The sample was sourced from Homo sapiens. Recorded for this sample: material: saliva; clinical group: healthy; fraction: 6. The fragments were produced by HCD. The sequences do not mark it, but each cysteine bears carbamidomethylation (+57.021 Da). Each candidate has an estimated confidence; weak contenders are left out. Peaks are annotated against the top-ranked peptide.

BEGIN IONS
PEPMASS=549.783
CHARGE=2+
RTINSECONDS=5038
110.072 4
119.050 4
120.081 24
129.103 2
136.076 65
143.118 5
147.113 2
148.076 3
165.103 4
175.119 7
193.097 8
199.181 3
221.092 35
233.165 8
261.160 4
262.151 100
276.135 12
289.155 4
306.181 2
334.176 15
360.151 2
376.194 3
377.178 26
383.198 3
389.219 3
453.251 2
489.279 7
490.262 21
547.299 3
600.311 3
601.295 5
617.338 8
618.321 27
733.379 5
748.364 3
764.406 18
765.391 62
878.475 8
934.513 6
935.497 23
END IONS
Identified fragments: 262.151 y2; 136.076 immonium Y; 765.391 y6; 221.092 b2; 618.321 y5; 377.178 y3; 120.081 immonium F; 935.497 y8; 490.262 y4; 334.176 b3; 276.135 int FQ; 193.097 a2; 878.475 y7; 233.165 int IF-CO; 175.119 y1; 601.295 y5-NH3; 261.160 int IF; 600.311 y5-H2O; 383.198 y6++; 748.364 y6-NH3; 389.219 int IFQ; 360.151 y3-NH3; 306.181 a3
Peptide: YGIFQIN[Deamidated]SR
Probability correct: 99%
Mods: deamidation on N7
Molecular formula: C50H75N13O15
Matched intensity: 85%
Cleavages seen: 8 of 8
Protein: Lysozyme C (LYZ, P61626)